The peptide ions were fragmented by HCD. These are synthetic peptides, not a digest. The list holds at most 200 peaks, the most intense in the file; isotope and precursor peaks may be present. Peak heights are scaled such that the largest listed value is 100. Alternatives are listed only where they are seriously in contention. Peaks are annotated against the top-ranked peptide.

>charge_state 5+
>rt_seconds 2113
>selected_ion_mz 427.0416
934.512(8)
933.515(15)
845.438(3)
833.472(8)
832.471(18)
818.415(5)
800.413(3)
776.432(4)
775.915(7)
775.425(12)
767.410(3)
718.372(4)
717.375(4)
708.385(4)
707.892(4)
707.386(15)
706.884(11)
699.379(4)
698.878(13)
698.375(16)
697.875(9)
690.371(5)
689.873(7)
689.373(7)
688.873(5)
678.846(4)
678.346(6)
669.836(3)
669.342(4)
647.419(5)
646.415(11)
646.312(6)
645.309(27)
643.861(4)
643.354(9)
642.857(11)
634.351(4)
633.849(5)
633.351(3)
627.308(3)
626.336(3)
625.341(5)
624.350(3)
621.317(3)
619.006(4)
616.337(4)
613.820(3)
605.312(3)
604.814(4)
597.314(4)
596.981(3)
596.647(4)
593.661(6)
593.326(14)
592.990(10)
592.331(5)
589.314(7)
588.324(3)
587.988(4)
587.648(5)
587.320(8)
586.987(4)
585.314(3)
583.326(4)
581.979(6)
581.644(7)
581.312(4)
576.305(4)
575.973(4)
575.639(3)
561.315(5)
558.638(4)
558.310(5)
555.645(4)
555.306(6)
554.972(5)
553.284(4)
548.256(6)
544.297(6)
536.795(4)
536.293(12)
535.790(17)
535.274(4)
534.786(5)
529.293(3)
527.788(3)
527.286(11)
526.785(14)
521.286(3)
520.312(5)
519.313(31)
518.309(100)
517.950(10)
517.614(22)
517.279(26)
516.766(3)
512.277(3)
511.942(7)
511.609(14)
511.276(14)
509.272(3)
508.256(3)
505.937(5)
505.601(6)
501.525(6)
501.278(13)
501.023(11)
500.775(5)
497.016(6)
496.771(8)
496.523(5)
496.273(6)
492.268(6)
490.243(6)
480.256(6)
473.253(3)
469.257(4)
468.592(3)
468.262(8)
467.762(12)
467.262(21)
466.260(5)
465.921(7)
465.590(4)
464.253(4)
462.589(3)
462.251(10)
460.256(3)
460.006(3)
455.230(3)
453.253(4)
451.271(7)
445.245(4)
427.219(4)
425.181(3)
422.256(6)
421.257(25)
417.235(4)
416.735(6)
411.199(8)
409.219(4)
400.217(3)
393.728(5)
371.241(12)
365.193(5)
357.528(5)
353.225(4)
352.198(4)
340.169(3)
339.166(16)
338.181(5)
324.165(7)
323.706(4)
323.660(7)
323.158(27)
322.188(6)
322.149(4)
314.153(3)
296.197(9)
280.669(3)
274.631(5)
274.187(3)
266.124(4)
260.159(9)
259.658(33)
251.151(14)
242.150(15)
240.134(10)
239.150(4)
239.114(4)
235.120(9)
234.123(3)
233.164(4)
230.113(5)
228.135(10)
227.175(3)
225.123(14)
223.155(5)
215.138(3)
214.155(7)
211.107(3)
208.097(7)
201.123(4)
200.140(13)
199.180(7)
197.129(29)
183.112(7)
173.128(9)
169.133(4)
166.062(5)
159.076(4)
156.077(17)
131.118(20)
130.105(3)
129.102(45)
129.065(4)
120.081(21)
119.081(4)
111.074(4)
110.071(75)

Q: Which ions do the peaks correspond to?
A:
322.188: y(2) +RF
421.257: y(3) +V
518.309: y(4) +P
259.658: y(4)²⁺
323.706: y(5)²⁺ +K
832.471: y(7) +GE
416.735: y(7)²⁺
933.515: y(8) +T
467.262: y(8)²⁺
535.790: y(9)²⁺ +H
357.528: y(9)³⁺
592.331: y(10)²⁺ +L
642.857: y(11)²⁺ +T
706.884: y(12)²⁺ +Q
775.425: y(13)²⁺ +H
517.279: y(13)³⁺
554.972: y(14)³⁺ +L
592.990: y(15)³⁺ +N
242.150: b(2) +LQ
501.278: y(4)-NH3
526.785: y(9)-H2O²⁺
583.326: y(10)-H2O²⁺
633.849: y(11)-H2O²⁺
697.875: y(12)-H2O²⁺
698.375: y(12)-NH3²⁺
225.123: b(2)-NH3
451.271: b(4)-H2O
214.155: a(2)
159.076: int. TG
169.133: int. PV-CO
197.129: int. PV
200.140: int. LN-CO
215.138: int. TL
223.155: int. LH-CO
228.135: int. LN
230.113: int. QT
239.114: int. HT
251.151: int. LH
266.124: int. HQ
352.198: int. TLH
365.193: int. NLH
409.219: int. LHTG
425.181: int. HTGE
480.256: int. LHQT
110.071: immonium H
120.081: immonium F
111.074: immonium H iso1
260.159: y(4)²⁺ iso1
417.235: y(7)²⁺ iso1
422.256: y(3) iso1
467.762: y(8)²⁺ iso1
468.262: y(8)²⁺ iso2
517.614: y(13)³⁺ iso1
517.950: y(13)³⁺ iso2
519.313: y(4) iso1
520.312: y(4) iso2
527.286: y(9)-H2O²⁺ iso1
527.788: y(9)-H2O²⁺ iso2
536.293: y(9)²⁺ iso1
536.795: y(9)²⁺ iso2
555.306: y(14)³⁺ iso1
555.645: y(14)³⁺ iso2
593.326: y(15)³⁺ iso1
593.661: y(15)³⁺ iso2
634.351: y(11)-H2O²⁺ iso1
643.354: y(11)²⁺ iso1
643.861: y(11)²⁺ iso2
698.878: y(12)-NH3²⁺ iso1
699.379: y(12)-NH3²⁺ iso2
707.386: y(12)²⁺ iso1
707.892: y(12)²⁺ iso2
833.472: y(7) iso1
934.512: y(8) iso1

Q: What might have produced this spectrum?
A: LQLNLHQTLHTGEKPVRF - 0.99